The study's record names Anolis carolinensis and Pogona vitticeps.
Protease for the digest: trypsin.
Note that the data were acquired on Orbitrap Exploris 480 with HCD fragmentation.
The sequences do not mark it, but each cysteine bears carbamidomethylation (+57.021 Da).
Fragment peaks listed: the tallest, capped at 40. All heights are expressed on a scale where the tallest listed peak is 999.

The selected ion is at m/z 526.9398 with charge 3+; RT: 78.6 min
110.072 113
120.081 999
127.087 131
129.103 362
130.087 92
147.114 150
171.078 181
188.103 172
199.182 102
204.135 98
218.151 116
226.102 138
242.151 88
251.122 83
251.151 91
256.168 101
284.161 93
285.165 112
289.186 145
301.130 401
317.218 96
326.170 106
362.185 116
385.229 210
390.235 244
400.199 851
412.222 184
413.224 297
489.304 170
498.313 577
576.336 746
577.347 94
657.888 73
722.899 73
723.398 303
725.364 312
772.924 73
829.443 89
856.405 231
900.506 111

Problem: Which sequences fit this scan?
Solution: YHVPLDMFSVTAAK - 99%

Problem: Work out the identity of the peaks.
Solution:
* 147.11 = y1
* 218.15 = y2
* 289.19 = y3
* 390.24 = y4
* 489.30 = y5
* 576.34 = y6
* 723.40 = y7
* 301.13 = b2
* 400.20 = b3
* 725.36 = b6
* 856.41 = b7
* 129.10 = y1-H2O
* 130.09 = y1-NH3
* 326.17 = int(PLD)
* 110.07 = imm H
* 120.08 = imm F

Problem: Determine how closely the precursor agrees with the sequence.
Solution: Expected m/z 526.9377; deviation +4.0 ppm.